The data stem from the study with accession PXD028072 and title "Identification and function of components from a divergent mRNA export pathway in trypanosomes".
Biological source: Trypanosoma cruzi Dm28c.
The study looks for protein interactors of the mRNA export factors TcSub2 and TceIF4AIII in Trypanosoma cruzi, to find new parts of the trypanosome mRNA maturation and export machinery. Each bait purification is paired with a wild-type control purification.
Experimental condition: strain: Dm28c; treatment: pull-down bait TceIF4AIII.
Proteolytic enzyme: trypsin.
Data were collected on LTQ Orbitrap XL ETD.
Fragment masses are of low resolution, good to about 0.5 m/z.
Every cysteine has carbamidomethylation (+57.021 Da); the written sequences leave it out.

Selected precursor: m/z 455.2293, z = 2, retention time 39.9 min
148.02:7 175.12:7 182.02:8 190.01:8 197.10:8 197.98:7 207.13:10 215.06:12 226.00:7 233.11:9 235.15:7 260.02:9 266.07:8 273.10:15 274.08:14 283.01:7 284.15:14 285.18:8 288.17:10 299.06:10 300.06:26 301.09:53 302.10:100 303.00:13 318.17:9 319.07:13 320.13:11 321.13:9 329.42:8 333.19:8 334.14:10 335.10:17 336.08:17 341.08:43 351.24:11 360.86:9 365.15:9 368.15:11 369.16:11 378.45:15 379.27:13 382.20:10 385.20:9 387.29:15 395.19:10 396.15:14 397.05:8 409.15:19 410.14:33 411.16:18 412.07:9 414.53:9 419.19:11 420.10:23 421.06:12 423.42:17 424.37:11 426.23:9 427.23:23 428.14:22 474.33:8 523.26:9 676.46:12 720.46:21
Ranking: {"(ac)-M(ox)M(ox)SVVLR": "90%"}
Chemical formula: C37H68N10O12S2; Calculated mass: 908.4460 Da; Explained intensity: 11%; Backbone bonds with an ion: 4 of 6; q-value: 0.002; From protein: RRM domain-containing protein (TCDM_04393, V5BL51); Observed mass: 908.444 Da; Residues whose order the peaks leave open: M2-V4
Explained peaks: y1 (175.12) | b1 (190.01) | y2 (288.17) | b2-H2O (319.07) | y6^2 (360.86) | y3 (387.29) | a3 (396.15) | b4 (523.26) | y6 (720.46)